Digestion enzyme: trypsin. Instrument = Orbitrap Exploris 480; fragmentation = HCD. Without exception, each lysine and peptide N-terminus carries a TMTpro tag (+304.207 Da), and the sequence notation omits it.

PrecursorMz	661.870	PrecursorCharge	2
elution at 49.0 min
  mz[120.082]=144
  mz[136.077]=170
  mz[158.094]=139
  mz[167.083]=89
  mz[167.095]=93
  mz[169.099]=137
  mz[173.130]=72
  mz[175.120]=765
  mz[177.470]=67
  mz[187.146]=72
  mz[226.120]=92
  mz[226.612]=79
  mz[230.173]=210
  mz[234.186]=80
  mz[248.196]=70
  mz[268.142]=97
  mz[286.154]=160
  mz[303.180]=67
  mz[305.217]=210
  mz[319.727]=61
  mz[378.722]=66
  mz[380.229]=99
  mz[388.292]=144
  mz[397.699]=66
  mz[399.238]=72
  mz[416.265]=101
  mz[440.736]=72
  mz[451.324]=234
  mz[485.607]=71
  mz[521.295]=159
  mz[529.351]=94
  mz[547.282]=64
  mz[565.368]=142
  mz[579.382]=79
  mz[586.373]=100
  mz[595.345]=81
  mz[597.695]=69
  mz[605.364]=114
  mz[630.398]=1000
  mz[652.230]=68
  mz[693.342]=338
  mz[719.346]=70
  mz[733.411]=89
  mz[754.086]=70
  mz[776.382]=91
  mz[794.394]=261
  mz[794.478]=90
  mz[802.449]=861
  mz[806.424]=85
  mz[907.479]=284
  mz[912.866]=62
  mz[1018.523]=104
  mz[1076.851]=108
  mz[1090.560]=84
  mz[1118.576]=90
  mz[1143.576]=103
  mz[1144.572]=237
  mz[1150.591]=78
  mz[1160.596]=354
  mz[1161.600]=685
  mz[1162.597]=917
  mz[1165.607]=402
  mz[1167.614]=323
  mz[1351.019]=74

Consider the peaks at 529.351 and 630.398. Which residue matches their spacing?
Spacing 101.047 -> threonine (T), residue mass 101.048.

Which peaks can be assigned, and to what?
158.094 y1-NH3; 175.120 y1; 286.154 y2-NH3; 303.180 y2; 305.217 tag ion; 399.238 y3-NH3; 416.265 y3; 521.295 b2; 529.351 y4; 630.398 y5; 693.342 b4; 776.382 b5-H2O; 794.394 b5; 802.449 y7; 907.479 b6

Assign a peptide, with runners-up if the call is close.
1) TDGDTLLQR	high

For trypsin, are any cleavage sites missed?
Zero.

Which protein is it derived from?
Sodium- and chloride-dependent glycine transporter 1 (Slc6a9, P28571), residues 621 to 629.

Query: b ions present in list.
b2, b4, b5 and b6.